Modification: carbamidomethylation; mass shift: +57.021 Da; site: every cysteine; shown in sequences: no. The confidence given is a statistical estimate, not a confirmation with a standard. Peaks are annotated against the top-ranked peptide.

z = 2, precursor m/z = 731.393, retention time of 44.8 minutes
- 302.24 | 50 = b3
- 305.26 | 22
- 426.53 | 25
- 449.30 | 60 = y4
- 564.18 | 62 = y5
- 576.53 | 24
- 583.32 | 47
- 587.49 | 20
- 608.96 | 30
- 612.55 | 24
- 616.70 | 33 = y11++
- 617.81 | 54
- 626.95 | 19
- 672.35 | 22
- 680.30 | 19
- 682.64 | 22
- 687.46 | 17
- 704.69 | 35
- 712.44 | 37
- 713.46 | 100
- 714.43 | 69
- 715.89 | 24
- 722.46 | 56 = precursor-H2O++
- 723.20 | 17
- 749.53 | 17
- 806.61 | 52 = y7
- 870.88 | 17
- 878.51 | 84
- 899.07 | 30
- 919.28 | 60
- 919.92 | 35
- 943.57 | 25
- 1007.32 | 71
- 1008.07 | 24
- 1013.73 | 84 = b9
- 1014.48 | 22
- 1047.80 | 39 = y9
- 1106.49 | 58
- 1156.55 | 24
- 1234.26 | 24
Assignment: TEAIKIIEDSTNK 99%
Mods: none | Calculated mass: 1460.7722 Da | Intensity explained: 28% | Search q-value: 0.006 | Observed mass: 1460.771 Da | Order not fixed by the main ion series: T1-E2, K5-I6, I7-E8, S10-K13

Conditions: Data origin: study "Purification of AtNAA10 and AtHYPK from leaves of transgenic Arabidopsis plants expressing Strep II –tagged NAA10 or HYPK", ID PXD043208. The sample was obtained from Arabidopsis thaliana. Sample conditions: material: leaf; time: 6 weeks after germination; medium: soil, short-day; extract: Strep-Tactin XT affinity pull-down eluate. Proteins were cut into peptides with trypsin. The measurements used Q Exactive HF as the mass spectrometer and CID for fragmentation. The fragment scans are low resolution (about ±0.5 m/z).